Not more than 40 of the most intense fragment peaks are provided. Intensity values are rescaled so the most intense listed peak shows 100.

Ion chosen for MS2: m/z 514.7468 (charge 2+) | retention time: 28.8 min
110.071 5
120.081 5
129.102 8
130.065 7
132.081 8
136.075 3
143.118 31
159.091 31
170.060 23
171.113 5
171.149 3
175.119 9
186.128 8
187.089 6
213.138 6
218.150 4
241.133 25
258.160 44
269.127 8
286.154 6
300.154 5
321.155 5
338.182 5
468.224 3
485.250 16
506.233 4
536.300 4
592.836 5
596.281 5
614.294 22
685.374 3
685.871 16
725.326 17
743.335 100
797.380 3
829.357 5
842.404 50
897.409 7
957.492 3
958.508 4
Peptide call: WVEEFYR (very strong, 99%)
Calculated mass: 1027.4763 Da
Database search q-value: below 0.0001
Protein's organism: Akkermansia muciniphila
Ions assigned: 120.08 [imm(F)], 136.08 [imm(Y)], 159.09 [imm(W)], 175.12 [y1+], 258.16 [a2+], 286.15 [b2+], 321.16 [y2-NH3+], 338.18 [y2+], 468.22 [y3-NH3+], 485.25 [y3+], 506.23 [parent-NH3++], 596.28 [y4-H2O+], 614.29 [y4+], 725.33 [y5-H2O+], 743.34 [y5+], 842.40 [y6+]

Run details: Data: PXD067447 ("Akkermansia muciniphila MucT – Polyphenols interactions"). The biological material was derived from Akkermansia muciniphila ATCC BAA-835. Sample details: strain: MucT (ATCC BAA-835); material: cells; medium: basal medium; treatment: vehicle control; time: 21 h. Digest: trypsin. Data were collected with HCD fragmentation on Orbitrap Exploris 480.